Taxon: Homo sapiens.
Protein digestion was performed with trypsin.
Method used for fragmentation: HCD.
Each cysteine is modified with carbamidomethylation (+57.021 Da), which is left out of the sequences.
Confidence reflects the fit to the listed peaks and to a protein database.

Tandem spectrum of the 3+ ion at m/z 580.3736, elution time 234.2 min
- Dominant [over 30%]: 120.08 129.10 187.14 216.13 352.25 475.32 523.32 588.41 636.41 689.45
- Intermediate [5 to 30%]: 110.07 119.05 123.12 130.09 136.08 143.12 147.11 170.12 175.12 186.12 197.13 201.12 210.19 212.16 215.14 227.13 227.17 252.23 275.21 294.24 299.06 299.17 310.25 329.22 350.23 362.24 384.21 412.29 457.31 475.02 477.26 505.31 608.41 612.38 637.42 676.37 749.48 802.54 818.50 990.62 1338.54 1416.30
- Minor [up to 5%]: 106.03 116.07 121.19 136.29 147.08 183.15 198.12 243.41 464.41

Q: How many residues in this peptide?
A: Residues: 16.

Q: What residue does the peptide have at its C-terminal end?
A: Lysine, i.e. K.

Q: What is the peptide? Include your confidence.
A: [Gln->pyro-Glu]-QLGKLLLSTLTLLSKK
Probability correct: 0.99
Runners-up: -

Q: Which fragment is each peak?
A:
- 129.10: y1-H2O
- 130.09: y1-NH3
- 147.11: y1
- 197.13: a2
- 275.21: y2
- 329.22: internal-LSK
- 362.24: y3
- 412.29: internal-LGKL
- 457.31: y4-H2O
- 475.32: y4
- 505.31: b5-H2O
- 523.32: b5
- 588.41: y5
- 608.41: a6
- 636.41: b6
- 689.45: y6
- 749.48: b7
- 802.54: y7
- 818.50: b8-H2O
- 990.62: y9

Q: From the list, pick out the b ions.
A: b5, b6 and b7.

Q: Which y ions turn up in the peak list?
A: y1, y2, y3, y4, y5, y6, y7 and y9.

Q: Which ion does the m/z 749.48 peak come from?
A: The peak at m/z 749.48 is b7: the first 7 residues (QLGKLLL), charge 1+.